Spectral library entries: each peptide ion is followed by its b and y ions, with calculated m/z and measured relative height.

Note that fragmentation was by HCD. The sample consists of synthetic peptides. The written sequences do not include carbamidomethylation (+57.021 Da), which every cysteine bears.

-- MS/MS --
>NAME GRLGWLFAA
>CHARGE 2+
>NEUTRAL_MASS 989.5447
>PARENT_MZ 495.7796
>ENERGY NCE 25
m/z,intensidad,asignación
161.092,53,y2+
308.160,10,y3+
342.203,9,b6++
415.737,18,b7++
451.256,18,b8++
570.315,9,b5+
683.399,59,b6+
830.467,100,b7+
901.504,11,b8+

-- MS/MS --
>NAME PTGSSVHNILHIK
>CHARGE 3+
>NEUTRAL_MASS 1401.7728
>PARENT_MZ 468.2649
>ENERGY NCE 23
m/z,intensidad,asignación
147.113,19,y1+
199.108,22,b2+
199.132,1,y3++
256.129,1,b3+
260.197,11,y2+
333.664,30,b7++
343.161,2,b4+
390.685,19,b8++
397.256,4,y3+
437.767,19,y7++
447.227,13,b9++
503.769,3,b10++
510.340,11,y4+
529.262,3,b6+
530.817,2,y9++
572.299,35,b11++
574.333,5,y10++
602.844,85,y11++
623.424,8,y5+
628.841,11,b12++
653.367,100,y12++
737.467,16,y6+
874.526,3,y7+
1006.532,3,b10+

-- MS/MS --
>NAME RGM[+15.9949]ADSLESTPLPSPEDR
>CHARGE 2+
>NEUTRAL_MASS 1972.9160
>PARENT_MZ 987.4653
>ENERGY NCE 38
m/z,intensidad,asignación
175.119,100,y1+
214.130,3,b2+
290.146,40,y2+
482.214,2,b9++
516.241,24,y4+
547.229,24,b5+
603.273,3,y5+
700.326,31,y6+
813.410,4,y7+
876.388,3,b8+
910.463,35,y8+
1011.511,10,y9+
1098.543,28,y10+
1227.585,9,y11+
1274.604,3,b12+
1340.669,8,y12+
1427.701,51,y13+
1613.765,3,y15+

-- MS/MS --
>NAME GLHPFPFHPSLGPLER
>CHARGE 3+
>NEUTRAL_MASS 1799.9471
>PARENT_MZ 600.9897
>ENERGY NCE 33
m/z,intensidad,asignación
171.113,3,b2+
175.119,13,y1+
304.162,3,y2+
308.172,63,b3+
405.224,2,b4+
434.748,44,y8++
467.240,7,b8++
503.277,18,y9++
514.298,10,y4+
552.293,11,b5+
559.283,5,b10++
571.320,26,y5+
625.338,57,y11++
644.335,3,b12++
649.346,2,b6+
684.404,21,y6+
698.872,15,y12++
747.399,53,y13++
771.436,24,y7+
796.414,20,b7+
868.489,100,y8+
933.473,11,b8+
1005.548,8,y9+
1152.616,4,y10+
1249.669,12,y11+

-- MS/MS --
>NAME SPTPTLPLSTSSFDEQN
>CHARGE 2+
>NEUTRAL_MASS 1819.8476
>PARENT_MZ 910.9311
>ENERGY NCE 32
m/z,intensidad,asignación
133.061,42,y1+
185.092,23,b2+
261.119,62,y2+
286.140,32,b3+
390.162,11,y3+
484.240,34,b5+
597.324,100,b6+
807.461,45,b8+
826.321,11,y7+
894.493,12,b9+
995.541,9,b10+
1082.573,13,b11+
1169.605,9,b12+
1224.538,24,y11+
1431.700,14,b14+

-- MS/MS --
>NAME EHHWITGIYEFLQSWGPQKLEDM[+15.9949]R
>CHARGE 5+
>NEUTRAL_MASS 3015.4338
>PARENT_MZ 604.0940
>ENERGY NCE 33
m/z,intensidad,asignación
175.119,9,y1+
267.109,7,b2+
322.154,61,y2+
404.168,11,b3+
431.204,14,b7++
437.181,9,y3+
487.746,62,b8++
516.761,32,y8++
545.271,59,y9++
566.224,16,y4+
569.277,52,b9++
590.247,12,b4+
633.799,100,b10++
638.311,37,y10++
679.308,19,y5+
681.827,92,y11++
703.331,19,b5+
707.333,32,b11++
737.353,62,b18+++
745.856,43,y12++
763.875,6,b12++
802.398,17,y13++
804.379,6,b6+
807.403,14,y6+
861.400,19,b7+
875.933,6,y14++
974.484,39,b8+
1032.514,3,y8+
1041.497,9,b17++
1089.536,7,y9+
1137.548,10,b9+
1266.590,21,b10+
1413.659,5,b11+

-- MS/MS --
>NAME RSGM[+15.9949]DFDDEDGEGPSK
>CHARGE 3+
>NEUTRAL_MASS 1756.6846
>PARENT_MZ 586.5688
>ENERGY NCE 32
m/z,intensidad,asignación
147.113,18,y1+
331.198,19,y3+
388.219,45,y4+
448.197,19,b4+
563.224,100,b5+
574.283,36,y6+
689.310,53,y7+
710.293,19,b6+
818.353,26,y8+
825.320,27,b7+
933.380,31,y9+
940.346,23,b8+
1048.406,23,y10+

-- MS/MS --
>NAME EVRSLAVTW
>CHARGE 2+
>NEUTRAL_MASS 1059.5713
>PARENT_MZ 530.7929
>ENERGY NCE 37
m/z,intensidad,asignación
205.097,98,y1+
229.118,1,b2+
306.145,65,y2+
328.690,1,b6++
385.219,9,b3+
428.748,2,b8++
472.251,6,b4+
585.336,13,b5+
656.373,100,b6+
755.441,78,b7+
832.468,2,y7+
856.489,34,b8+

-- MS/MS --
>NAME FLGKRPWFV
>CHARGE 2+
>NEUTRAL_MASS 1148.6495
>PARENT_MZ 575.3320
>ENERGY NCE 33
m/z,intensidad,asignación
118.086,4,y1+
261.160,9,b2+
265.155,7,y2+
443.258,5,b7++
445.256,7,y7++
501.798,15,y8++
516.793,3,b8++
548.287,3,y4+
602.377,5,b5+
704.388,7,y5+
832.483,6,y6+
885.509,11,b7+
889.504,100,y7+
1002.588,15,y8+
1032.578,3,b8+

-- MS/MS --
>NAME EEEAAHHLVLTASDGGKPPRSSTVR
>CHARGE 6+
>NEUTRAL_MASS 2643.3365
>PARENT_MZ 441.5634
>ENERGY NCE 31
m/z,intensidad,asignación
175.119,15,y1+
300.507,4,y8+++
343.205,5,y9+++
381.219,23,y11+++
401.730,14,y7++
402.667,7,b7++
419.562,18,y12+++
448.572,43,y13+++
450.257,100,y8++
459.209,13,b8++
472.251,31,y14+++
505.934,13,y15+++
508.743,8,b9++
514.304,5,y9++
542.815,14,y10++
543.629,6,y16+++
549.299,6,y5+
571.325,70,y11++
628.839,38,y12++
672.355,62,y13++
707.873,23,y14++
758.397,11,y15++
804.327,9,b7+
917.411,3,b8+

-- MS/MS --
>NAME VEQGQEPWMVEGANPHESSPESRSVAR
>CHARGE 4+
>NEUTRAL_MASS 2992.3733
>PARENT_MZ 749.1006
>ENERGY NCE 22
m/z,intensidad,asignación
175.119,1,y1+
229.118,20,b2+
338.198,6,y6++
357.177,17,b3+
414.198,6,b4+
447.888,1,y12+++
451.246,1,y8++
480.239,5,y13+++
518.254,2,y14+++
538.278,2,y10++
541.933,1,y15+++
542.257,11,b5+
560.940,8,y16+++
602.799,1,y11++
603.954,8,y17+++
636.977,9,y18+++
671.299,21,b6+
680.657,8,y19+++
719.855,11,y13++
742.683,5,y20+++
768.352,1,b7+
775.034,100,y21+++
776.877,5,y14++
812.395,21,y15++
818.049,19,y22+++
840.906,12,y16++
860.735,4,y23+++
879.742,18,y24+++
905.427,13,y17++
916.749,8,b25+++
922.428,12,y25+++
954.432,3,b8+
954.962,10,y18++
1020.482,6,y19++
1085.472,2,b9+
1113.521,1,y20++
1162.048,5,y21++
1226.569,2,y22++

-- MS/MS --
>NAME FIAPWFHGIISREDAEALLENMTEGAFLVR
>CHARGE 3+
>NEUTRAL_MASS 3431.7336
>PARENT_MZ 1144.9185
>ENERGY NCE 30
m/z,intensidad,asignación
175.119,51,y1+
261.160,56,b2+
332.197,25,b3+
662.398,27,y6+
791.441,21,y7+
892.489,68,y8+
899.456,25,b7+
970.986,47,b17++
1023.529,37,y9+
1027.528,39,b18++
1082.539,20,y19++
1137.572,61,y10+
1148.592,39,b20++
1182.597,33,y21++
1266.615,65,y11+
1267.650,75,y23++
1336.179,100,y24++
1379.699,36,y12+
1409.713,47,y25++
1551.279,40,y27++
1586.798,35,y28++

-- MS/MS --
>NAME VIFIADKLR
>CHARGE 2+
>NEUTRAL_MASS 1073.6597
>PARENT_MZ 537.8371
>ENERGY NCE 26
m/z,intensidad,asignación
175.119,4,y1+
213.160,41,b2+
288.203,3,y2+
301.685,1,y5++
358.227,5,y6++
360.228,26,b3+
416.298,11,y3+
431.761,92,y7++
473.312,4,b4+
488.303,23,y8++
531.325,12,y4+
544.349,2,b5+
602.362,47,y5+
659.376,3,b6+
715.446,32,y6+
862.515,100,y7+
900.555,2,b8+
975.599,3,y8+